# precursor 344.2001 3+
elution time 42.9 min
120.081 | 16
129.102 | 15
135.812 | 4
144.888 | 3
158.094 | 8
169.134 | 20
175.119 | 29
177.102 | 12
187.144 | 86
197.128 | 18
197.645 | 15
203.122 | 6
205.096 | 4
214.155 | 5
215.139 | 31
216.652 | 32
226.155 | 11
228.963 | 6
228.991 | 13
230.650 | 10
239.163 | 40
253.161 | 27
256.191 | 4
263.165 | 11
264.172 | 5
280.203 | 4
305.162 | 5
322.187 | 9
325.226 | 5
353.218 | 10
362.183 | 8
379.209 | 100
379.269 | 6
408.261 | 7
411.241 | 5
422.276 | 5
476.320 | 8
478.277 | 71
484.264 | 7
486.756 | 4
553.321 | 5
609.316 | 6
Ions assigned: 175.12 y1 +R, 322.19 y2 +F, 379.21 y3 +G, 478.28 y4 +V, 609.32 y5 +M, 305.16 y5 2+, 226.16 b2 +PK, 422.28 b4 +PV, 553.32 b5 +M, 158.09 y1-NH3, 362.18 y3-NH3, 120.08 imm F
Ranking:
#1 PKPVMVGFR - near certain
Chemical formula: C48H79N13O10S
Mass error: -0.9 ppm
Backbone bonds with an ion: 6 of 8
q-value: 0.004
Peptide ends: one end was not made by the enzyme

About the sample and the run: Experimental condition: organism: Metallosphaera javensis; material: whole cells; treatment: none (host monoculture). Proteins were cut into peptides with trypsin. The spectra come from Orbitrap Exploris 480, and fragmentation was by HCD.